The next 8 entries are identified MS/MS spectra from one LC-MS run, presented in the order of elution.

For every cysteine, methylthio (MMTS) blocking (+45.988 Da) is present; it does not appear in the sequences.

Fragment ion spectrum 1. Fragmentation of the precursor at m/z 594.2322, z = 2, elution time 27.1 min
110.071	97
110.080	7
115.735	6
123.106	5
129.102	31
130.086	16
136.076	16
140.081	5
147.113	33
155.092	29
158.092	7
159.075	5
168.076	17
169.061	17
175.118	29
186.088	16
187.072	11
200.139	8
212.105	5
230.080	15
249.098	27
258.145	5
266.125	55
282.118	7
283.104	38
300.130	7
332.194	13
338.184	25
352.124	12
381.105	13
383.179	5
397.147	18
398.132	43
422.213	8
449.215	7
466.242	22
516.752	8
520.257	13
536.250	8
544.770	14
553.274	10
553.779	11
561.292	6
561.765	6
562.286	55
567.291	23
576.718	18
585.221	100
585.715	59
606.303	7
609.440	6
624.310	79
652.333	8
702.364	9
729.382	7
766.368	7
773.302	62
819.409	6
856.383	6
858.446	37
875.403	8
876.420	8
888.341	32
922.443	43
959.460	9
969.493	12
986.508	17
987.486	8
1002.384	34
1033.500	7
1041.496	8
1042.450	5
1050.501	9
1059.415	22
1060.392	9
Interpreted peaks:
  175.118 y(1)
  338.184 y(2)
  466.242 y(3)
  567.291 y(4)
  624.310 y(5)
  773.302 y(6)
  888.341 y(7)
  1002.384 y(8)
  1059.415 y(9)
  186.088 b(2)
  300.130 b(3)
  449.215 y(3)-NH3
  606.303 y(5)-H2O
  168.076 b(2)-H2O
  169.061 b(2)-NH3
  282.118 b(3)-H2O
  283.104 b(3)-NH3
  397.147 b(4)-H2O
  398.132 b(4)-NH3
  158.092 a(2)
  585.221 p-H2O++
  585.715 p-NH3++
  230.080 internal ND
  136.076 Y immonium
Shortlist: {"QGNDCGTQYR": "99%"}
Calculated mass: 1186.4495 Da
Neutral mass: 1186.450 Da
Residues the ladder does not order: none

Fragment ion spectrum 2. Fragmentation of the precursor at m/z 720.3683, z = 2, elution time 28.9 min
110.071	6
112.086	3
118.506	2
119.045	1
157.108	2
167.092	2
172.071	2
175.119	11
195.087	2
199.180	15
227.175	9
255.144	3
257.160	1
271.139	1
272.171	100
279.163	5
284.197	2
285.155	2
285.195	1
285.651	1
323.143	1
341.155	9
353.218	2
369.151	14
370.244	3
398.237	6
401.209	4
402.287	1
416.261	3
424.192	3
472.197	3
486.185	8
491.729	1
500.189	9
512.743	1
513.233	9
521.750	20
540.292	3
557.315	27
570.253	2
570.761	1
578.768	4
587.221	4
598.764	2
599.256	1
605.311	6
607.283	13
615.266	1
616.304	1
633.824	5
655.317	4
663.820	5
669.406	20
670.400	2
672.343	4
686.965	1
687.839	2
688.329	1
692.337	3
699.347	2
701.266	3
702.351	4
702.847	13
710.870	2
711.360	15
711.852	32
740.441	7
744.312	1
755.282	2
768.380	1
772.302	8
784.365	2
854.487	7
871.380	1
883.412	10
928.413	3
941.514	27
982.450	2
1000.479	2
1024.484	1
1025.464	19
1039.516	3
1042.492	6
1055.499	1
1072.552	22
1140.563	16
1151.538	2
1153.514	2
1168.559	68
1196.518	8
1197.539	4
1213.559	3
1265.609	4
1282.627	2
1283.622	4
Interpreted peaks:
  175.119 y(1)
  272.171 y(2)
  401.209 y(3)
  557.315 y(4)
  672.343 y(5)
  1042.492 y(9)
  521.750 y(9)++
  578.768 y(10)++
  1213.559 y(11)
  607.283 y(11)++
  663.820 y(12)++
  227.175 b(2)
  284.197 b(3)
  398.237 b(4)
  768.380 b(8)
  883.412 b(9)
  1039.516 b(10)
  1168.559 b(11)
  1265.609 b(12)
  157.108 y(1)-H2O
  255.144 y(2)-NH3
  540.292 y(4)-NH3
  655.317 y(5)-NH3
  784.365 y(6)-NH3
  871.380 y(7)-NH3
  928.413 y(8)-NH3
  1024.484 y(9)-H2O
  1025.464 y(9)-NH3
  512.743 y(9)-H2O++
  513.233 y(9)-NH3++
  570.253 y(10)-NH3++
  1196.518 y(11)-NH3
  598.764 y(11)-NH3++
  1151.538 b(11)-NH3
  199.180 a(2)
  370.244 a(4)
  1140.563 a(11)
  711.360 p-H2O++
  711.852 p-NH3++
  172.071 internal GN
  285.155 internal LGN
  486.185 internal PGSED
  112.086 R-NH3 immonium
Shortlist: {"LLGNPGSEDREPR": "99%"}
Calculated mass: 1438.7165 Da
Neutral mass: 1438.722 Da
Residues the ladder does not order: P5-E8

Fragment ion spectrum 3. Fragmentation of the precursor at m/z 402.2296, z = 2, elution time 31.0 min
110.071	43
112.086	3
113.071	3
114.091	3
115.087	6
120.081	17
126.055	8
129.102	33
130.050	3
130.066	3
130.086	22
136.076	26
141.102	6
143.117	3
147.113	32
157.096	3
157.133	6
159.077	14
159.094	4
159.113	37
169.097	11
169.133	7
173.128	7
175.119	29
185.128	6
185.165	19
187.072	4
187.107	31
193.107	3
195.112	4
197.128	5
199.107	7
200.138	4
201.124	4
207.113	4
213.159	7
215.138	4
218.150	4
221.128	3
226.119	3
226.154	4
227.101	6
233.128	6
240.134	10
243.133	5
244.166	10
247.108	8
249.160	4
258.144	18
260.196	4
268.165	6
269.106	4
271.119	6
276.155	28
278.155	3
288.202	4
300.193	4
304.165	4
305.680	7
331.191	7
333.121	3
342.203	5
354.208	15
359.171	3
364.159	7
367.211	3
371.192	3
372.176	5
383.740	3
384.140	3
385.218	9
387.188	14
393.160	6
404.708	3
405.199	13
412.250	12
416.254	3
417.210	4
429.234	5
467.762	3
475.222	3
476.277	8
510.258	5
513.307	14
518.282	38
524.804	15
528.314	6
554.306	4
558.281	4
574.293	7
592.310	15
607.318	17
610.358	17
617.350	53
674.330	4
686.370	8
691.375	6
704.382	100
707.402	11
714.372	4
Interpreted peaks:
  147.113 y(1)
  276.155 y(2)
  405.199 y(3)
  518.282 y(4)
  617.350 y(5)
  704.382 y(6)
  187.107 b(2)
  129.102 y(1)-H2O
  130.086 y(1)-NH3
  258.144 y(2)-H2O
  387.188 y(3)-H2O
  686.370 y(6)-H2O
  169.097 b(2)-H2O
  268.165 b(3)-H2O
  159.113 a(2)
  300.193 internal SVL
  342.203 internal VLE
  372.176 internal LEE
  429.234 internal SVLE
Shortlist: {"VSVLEEK": "99%"}
Calculated mass: 802.4436 Da
Neutral mass: 802.445 Da
Residues the ladder does not order: none

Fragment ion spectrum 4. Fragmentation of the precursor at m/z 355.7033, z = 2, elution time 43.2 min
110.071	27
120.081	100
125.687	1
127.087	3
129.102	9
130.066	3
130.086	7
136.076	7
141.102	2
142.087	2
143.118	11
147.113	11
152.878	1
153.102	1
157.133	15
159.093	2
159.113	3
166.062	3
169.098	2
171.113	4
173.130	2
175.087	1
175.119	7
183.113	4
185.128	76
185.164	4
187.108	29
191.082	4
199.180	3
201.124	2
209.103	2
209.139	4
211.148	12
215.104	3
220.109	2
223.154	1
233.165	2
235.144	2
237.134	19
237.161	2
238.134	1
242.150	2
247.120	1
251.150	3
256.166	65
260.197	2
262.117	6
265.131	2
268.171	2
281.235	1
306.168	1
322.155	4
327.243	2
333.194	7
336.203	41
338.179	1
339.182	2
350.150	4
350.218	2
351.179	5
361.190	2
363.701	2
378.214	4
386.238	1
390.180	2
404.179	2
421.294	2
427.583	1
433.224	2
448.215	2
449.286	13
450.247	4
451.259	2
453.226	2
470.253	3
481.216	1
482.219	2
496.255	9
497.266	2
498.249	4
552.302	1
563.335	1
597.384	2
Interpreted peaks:
  147.113 y(1)
  306.168 y(6)++
  237.134 b(2)
  351.179 b(4)
  450.247 b(5)
  129.102 y(1)-H2O
  130.086 y(1)-NH3
  209.139 a(2)
  110.071 H immonium
Shortlist: {"VHGGVNK": "90%"}
Calculated mass: 709.3871 Da
Neutral mass: 709.392 Da
Residues the ladder does not order: none

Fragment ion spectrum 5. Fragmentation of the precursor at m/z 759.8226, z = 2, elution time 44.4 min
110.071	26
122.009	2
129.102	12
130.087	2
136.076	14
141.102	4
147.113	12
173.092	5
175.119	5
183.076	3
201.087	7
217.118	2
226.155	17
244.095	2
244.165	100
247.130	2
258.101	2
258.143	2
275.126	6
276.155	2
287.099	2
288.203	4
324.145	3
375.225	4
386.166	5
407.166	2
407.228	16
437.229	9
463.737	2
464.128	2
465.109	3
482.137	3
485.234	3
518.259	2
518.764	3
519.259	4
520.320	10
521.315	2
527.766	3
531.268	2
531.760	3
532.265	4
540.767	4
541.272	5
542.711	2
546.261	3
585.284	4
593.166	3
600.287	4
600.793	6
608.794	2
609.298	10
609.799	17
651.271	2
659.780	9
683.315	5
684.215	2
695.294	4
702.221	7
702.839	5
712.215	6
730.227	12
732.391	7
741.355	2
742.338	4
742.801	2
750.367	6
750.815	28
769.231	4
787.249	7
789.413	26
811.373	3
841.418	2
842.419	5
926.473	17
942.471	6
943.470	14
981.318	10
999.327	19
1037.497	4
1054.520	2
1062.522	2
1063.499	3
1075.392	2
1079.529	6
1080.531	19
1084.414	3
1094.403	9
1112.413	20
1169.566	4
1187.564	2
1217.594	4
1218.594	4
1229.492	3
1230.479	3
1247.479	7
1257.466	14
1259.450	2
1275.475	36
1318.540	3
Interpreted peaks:
  147.113 y(1)
  244.165 y(2)
  407.228 y(3)
  732.391 y(6)
  789.413 y(7)
  926.473 y(8)
  463.737 y(8)++
  1054.520 y(9)
  527.766 y(9)++
  1169.566 y(10)
  585.284 y(10)++
  1318.540 y(11)
  659.780 y(11)++
  695.294 y(12)++
  201.087 b(2)
  465.109 b(4)
  593.166 b(5)
  730.227 b(6)
  787.249 b(7)
  999.327 b(9)
  1112.413 b(10)
  1275.475 b(11)
  129.102 y(1)-H2O
  130.087 y(1)-NH3
  226.155 y(2)-H2O
  1037.497 y(9)-NH3
  518.764 y(9)-H2O++
  519.259 y(9)-NH3++
  651.271 y(11)-NH3++
  183.076 b(2)-H2O
  712.215 b(6)-H2O
  769.231 b(7)-H2O
  981.318 b(9)-H2O
  1094.403 b(10)-H2O
  1257.466 b(11)-H2O
  173.092 a(2)
  1084.414 a(10)
  1247.479 a(11)
  750.815 p-H2O++
  407.166 internal HGPD
  464.128 internal ACDQ
  110.071 H immonium
  136.076 Y immonium
Shortlist: {"EACDQHGPDIYPK": "99%"}
Calculated mass: 1517.6279 Da
Neutral mass: 1517.631 Da
Residues the ladder does not order: P8-D9

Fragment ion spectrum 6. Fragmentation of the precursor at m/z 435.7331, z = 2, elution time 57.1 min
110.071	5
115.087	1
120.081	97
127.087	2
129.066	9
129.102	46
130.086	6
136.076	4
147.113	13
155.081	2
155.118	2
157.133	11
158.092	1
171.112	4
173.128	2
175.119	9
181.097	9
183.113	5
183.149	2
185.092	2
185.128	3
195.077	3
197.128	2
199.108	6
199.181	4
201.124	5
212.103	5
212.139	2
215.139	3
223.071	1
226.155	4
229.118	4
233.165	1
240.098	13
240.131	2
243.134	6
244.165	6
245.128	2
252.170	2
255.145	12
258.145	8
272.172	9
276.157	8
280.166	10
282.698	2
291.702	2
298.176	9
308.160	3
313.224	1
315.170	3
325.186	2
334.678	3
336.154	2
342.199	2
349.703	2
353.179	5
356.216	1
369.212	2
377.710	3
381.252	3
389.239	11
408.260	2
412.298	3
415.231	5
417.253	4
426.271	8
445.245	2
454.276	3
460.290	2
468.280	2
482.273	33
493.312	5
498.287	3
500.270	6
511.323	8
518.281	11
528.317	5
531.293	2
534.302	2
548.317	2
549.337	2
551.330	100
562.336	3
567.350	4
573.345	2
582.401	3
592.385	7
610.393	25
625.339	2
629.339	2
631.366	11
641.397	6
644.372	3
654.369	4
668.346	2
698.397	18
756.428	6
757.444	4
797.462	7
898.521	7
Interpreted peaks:
  147.113 y(1)
  276.157 y(2)
  389.239 y(3)
  518.281 y(4)
  631.366 y(5)
  240.098 b(2)
  353.179 b(3)
  129.102 y(1)-H2O
  130.086 y(1)-NH3
  258.145 y(2)-H2O
  500.270 y(4)-H2O
  223.071 b(2)-NH3
  336.154 b(3)-NH3
  212.103 a(2)
  325.186 a(3)
Shortlist: {"[Gln->pyro-Glu]-QQLELEK": "90%"}
Calculated mass: 869.4494 Da
Neutral mass: 869.452 Da
Residues the ladder does not order: Q1-Q2

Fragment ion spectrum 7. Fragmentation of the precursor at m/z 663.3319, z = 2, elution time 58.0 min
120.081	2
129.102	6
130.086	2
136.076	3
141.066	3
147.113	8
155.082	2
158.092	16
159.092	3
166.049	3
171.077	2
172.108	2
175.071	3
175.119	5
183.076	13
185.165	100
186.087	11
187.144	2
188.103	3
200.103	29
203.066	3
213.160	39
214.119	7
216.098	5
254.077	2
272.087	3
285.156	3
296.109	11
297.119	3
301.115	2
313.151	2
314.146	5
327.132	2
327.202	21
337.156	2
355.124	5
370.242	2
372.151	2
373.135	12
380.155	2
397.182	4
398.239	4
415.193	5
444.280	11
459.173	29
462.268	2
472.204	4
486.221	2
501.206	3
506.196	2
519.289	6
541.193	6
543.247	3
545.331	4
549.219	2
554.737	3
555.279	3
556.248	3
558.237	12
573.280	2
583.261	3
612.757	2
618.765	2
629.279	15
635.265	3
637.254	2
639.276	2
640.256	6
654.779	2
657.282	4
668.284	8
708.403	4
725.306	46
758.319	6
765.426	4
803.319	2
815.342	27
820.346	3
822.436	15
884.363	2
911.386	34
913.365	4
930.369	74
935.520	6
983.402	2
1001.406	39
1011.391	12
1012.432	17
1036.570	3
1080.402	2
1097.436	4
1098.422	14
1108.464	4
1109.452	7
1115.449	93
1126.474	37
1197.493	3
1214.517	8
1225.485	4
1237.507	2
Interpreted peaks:
  147.113 y(1)
  444.280 y(4)
  545.331 y(5)
  822.436 y(7)
  935.520 y(8)
  1036.570 y(9)
  203.066 b(2)
  129.102 y(1)-H2O
  130.086 y(1)-NH3
  272.087 b(3)-H2O
  373.135 b(4)-H2O
  486.221 b(5)-H2O
  175.071 a(2)
  136.076 Y immonium
Shortlist: {"DSSTINYTPSLK": "90%"}
Calculated mass: 1324.6511 Da
Neutral mass: 1324.649 Da
Residues the ladder does not order: D1-S2, N6-Y7, P9-L11
Likely also present: AQNTWGCGSSLR/2 at m/z 663.29, with y(1) 175.119, b(2) 200.103, b(3) 314.146, b(4) 415.193, y(4) 462.268, y(5) 519.289, y(6) 668.284, y(7) 725.306, y(8) 911.386, y(9) 1012.432, y(10) 1126.474

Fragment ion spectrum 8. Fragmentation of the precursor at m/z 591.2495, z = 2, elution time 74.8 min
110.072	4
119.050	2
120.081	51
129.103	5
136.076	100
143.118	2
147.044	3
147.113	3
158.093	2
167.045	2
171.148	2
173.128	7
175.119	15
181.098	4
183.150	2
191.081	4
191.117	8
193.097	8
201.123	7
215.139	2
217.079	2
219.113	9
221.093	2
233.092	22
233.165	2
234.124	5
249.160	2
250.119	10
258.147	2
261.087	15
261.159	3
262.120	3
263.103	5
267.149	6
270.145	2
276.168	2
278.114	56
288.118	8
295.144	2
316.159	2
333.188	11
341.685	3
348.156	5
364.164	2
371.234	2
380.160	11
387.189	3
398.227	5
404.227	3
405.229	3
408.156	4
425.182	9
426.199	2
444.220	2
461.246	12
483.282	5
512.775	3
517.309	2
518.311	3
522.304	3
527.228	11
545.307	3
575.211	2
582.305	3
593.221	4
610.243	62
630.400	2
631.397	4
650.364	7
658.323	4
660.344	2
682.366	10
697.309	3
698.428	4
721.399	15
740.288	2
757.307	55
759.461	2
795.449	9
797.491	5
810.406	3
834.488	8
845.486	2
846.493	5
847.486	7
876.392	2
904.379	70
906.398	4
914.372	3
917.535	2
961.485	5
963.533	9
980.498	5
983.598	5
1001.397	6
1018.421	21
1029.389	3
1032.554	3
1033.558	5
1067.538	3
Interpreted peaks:
  175.119 y(1)
  276.168 y(2)
  333.188 y(3)
  461.246 y(4)
  610.243 y(5)
  757.307 y(6)
  904.379 y(7)
  1018.421 y(8)
  278.114 b(2)
  425.182 b(3)
  158.093 y(1)-NH3
  316.159 y(3)-NH3
  444.220 y(4)-NH3
  593.221 y(5)-NH3
  740.288 y(6)-NH3
  1001.397 y(8)-NH3
  261.087 b(2)-NH3
  408.156 b(3)-NH3
  250.119 a(2)
  234.124 internal NF-CO
  262.120 internal NF
  267.149 internal FF-CO
  295.144 internal FF
  120.081 F immonium
  136.076 Y immonium
Shortlist: {"YNFFCQGTR": "99%"}
Calculated mass: 1180.4794 Da
Neutral mass: 1180.484 Da
Residues the ladder does not order: none
Likely also present: FAELAQIYAR/2 at m/z 591.33, with b(2) 219.113, b(3) 348.156, y(4) 522.304, y(5) 650.364, y(6) 721.399, y(7) 834.488

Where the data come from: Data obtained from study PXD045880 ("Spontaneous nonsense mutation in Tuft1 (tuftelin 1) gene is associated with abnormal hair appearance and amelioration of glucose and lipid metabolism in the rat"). In terms of species, the sample is from Rattus norvegicus. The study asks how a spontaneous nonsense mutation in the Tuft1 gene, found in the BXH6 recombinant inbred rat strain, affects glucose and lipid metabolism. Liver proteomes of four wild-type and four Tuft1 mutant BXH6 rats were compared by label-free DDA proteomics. The sample: strain: BXH6 recombinant inbred; material: liver; genotype: wild type. Proteins were proteolysed with trypsin. MS2 spectra: HCD, acquired on Orbitrap Exploris 480.